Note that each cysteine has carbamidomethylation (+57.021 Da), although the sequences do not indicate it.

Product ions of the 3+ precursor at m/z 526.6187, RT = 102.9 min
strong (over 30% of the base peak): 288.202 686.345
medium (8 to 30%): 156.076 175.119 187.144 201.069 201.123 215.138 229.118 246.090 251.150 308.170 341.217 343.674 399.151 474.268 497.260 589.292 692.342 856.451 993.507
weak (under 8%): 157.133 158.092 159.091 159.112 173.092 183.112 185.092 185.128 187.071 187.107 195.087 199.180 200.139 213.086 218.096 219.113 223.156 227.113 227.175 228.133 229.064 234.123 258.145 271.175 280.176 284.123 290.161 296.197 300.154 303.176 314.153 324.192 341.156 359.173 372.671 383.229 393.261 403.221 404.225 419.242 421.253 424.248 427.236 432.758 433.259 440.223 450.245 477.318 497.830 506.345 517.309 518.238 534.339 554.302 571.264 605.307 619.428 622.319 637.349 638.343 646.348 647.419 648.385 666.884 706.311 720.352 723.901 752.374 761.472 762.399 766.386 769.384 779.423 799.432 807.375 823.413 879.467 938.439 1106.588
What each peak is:
- y1-NH3, 158.09
- y1, 175.12
- int(PD-CO), 185.09
- int(DA), 187.07
- int(HG), 195.09
- int(LL-CO), 199.18
- int(NL-CO), 200.14
- int(DI-CO), 201.12
- int(PD), 213.09
- a2, 218.10
- int(LH-CO), 223.16
- int(LL), 227.18
- int(NL), 228.13
- b2-NH3, 229.06
- int(DI), 229.12
- b2, 246.09
- int(LH), 251.15
- y2-NH3, 271.18
- int(PDA), 284.12
- y2, 288.20
- int(ADI), 300.15
- int(LHG), 308.17
- int(NLL), 341.22
- y6++, 343.67
- b3, 359.17
- int(PDAD), 399.15
- int(LLHG), 421.25
- y4, 474.27
- int(LLLH), 477.32
- y9++, 497.26
- y5, 589.29
- y12++, 666.88
- y6, 686.35
- y13++, 723.90
- b7-NH3, 762.40
- b7, 779.42
- y7, 799.43
- y8, 856.45
- y9, 993.51
- y10, 1106.59
Sequence: MNLLLHGIPDADIR - 0.99
Elemental formula: C69H116N20O20S | Precursor mass error: -3.3 ppm | Intensity explained: 63% | Bonds covered: 12 of 13 | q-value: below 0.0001 | Organism: Ruegeria pomeroyi | Neutral mass: 1576.834 Da | Residues the ladder does not order: A11-D12

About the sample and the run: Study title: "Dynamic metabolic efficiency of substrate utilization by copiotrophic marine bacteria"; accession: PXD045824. The study covers Alteromonas macleodii and Ruegeria pomeroyi DSS-3. Sample details: strain: DSS-3; material: cells; medium: acetate. The proteins had been digested by trypsin. The spectra were recorded on Orbitrap Fusion.